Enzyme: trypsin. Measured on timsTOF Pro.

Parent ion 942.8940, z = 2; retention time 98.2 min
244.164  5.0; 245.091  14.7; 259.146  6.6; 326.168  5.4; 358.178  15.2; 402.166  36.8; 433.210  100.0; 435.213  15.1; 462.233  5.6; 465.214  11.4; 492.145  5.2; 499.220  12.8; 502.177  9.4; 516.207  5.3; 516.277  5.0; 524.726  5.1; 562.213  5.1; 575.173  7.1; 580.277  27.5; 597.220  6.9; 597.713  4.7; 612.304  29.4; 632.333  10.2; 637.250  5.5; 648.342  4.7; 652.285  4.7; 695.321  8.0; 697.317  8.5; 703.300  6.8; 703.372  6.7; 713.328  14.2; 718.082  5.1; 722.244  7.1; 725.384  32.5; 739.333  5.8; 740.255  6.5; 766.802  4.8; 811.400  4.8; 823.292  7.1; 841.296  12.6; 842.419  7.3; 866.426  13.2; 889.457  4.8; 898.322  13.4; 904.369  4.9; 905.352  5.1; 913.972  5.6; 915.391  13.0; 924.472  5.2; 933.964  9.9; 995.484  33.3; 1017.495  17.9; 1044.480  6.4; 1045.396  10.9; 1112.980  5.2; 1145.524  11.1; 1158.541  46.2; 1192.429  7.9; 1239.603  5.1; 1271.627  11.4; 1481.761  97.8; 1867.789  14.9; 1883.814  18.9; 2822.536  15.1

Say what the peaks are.
* 433.21 = y4
* 580.28 = y5
* 358.18 = int. PM(ox)I
* 898.32 = b8
* 841.30 = b7
* 465.21 = int. GFM(ox)L
* 1145.52 = y10
* 1045.40 = b9
* 1192.43 = b10
* 575.17 = b5-H2O
* 722.24 = b6-H2O
* 823.29 = b7-H2O
* 740.26 = b6
* 1044.48 = y9
* 492.15 = b4
* 516.28 = y5-CH4SO

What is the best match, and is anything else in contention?
  DTDC(cam)TFTGFM(ox)LFPM(ox)IG (confidence 0.99)

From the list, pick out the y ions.
y4, y5, y9 and y10.

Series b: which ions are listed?
b4, b6, b7, b8, b9 and b10.

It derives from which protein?
Complement component 1, q subcomponent, B chain (A0A8C2AB03, Cyprinus carpio), residues 284 to 299; number of other genes with the same peptide: 3.

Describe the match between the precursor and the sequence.
Calculation gives m/z 942.8963, hence an error of -2.4 ppm.